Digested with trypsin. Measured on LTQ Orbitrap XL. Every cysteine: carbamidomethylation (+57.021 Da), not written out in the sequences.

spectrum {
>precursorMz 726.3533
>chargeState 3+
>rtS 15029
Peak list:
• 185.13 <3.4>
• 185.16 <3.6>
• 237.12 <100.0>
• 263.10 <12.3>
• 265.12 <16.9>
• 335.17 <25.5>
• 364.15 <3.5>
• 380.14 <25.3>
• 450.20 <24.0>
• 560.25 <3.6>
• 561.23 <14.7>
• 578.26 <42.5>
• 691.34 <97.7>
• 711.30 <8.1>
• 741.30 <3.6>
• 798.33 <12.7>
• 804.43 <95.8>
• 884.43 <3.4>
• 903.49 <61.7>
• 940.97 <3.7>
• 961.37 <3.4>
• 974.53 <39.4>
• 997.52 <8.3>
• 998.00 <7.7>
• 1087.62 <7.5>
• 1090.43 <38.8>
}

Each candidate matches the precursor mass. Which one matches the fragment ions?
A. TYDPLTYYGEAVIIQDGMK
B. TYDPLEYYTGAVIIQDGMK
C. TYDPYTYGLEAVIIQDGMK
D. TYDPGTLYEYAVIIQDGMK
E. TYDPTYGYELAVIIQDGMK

E

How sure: 0.99
Marked peaks: {"y3 +GMK": 335.17, "y4 +D": 450.20, "y5 +Q": 578.26, "y6 +I": 691.34, "y7 +I": 804.43, "y8 +V": 903.49, "y9 +A": 974.53, "b2 +TY": 265.12, "b3 +D": 380.14, "b6 +PTY": 741.30, "b7 +G": 798.33, "b9 +YE": 1090.43, "y5-H2O": 560.25, "y5-NH3": 561.23, "a2": 237.12, "int. LA": 185.13, "int. PTYGYE": 711.30}